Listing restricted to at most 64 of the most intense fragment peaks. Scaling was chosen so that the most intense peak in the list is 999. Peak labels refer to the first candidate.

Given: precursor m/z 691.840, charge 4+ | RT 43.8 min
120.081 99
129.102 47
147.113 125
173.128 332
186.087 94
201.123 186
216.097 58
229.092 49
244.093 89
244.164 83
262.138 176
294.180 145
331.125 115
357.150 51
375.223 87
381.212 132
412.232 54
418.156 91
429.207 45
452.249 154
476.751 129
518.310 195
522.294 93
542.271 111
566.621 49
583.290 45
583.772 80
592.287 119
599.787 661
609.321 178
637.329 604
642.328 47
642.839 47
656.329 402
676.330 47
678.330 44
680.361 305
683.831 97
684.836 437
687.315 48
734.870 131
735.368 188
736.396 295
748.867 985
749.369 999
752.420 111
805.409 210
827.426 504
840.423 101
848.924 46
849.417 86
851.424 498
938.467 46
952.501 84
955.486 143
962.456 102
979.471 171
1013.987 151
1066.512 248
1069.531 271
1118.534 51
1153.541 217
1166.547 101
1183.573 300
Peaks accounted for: [(147.11, "y1 +K"), (294.18, "y2 +F"), (381.21, "y3 +S"), (452.25, "y4 +A"), (637.33, "y6 +GQ"), (736.40, "y7 +V"), (851.42, "y8 +D"), (1066.51, "y10 +SQ"), (1153.54, "y11 +S"), (129.10, "y1-H2O"), (962.46, "y9-NH3"), (331.13, "internal SQD"), (418.16, "internal SSQD"), (120.08, "imm. F")]
Candidate: VRFTPHAEM[Oxidation]DLGQLSSQDVGQASFK (0.99)
Elemental formula: C119H186N34O40S | Monoisotopic mass: 2763.3286 Da | Share of listed intensity explained: 24% | Backbone bonds with an ion: 9 of 24 | Protein's organism: Homo sapiens | Precursor neutral mass: 2763.331 Da | Stretches of unproven order: V1-L14, S16-Q17, G20-Q21

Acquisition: Origin (species): Homo sapiens. For these spectra the fragmentation method was HCD.